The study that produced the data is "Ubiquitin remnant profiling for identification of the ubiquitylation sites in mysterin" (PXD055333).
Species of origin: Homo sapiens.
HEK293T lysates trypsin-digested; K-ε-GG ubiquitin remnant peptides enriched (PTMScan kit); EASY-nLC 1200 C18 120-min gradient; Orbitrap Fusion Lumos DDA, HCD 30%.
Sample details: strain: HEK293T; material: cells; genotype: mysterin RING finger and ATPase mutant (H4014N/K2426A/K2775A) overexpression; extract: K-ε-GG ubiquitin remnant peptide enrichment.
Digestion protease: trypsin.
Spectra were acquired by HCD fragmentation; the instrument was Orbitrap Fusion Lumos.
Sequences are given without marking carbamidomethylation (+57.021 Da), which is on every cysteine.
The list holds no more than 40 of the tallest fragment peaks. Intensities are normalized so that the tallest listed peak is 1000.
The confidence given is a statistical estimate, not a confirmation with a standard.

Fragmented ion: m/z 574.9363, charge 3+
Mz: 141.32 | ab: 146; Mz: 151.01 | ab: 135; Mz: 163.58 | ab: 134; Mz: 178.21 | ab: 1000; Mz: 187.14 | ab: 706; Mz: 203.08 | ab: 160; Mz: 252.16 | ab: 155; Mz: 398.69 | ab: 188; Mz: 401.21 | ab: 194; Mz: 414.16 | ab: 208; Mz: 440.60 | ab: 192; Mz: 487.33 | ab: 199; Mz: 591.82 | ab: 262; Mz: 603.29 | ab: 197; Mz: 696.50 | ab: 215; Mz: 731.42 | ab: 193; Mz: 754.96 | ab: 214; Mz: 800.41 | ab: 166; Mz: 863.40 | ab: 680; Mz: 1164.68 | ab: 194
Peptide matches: {"TIDAGCK(+114.04)PYMAPER": "60%"}
Precursor neutral mass: 1721.787 Da
Fragment annotation:
a2+: 187.14
y3+: 401.21
y5+: 603.29
y7+: 863.40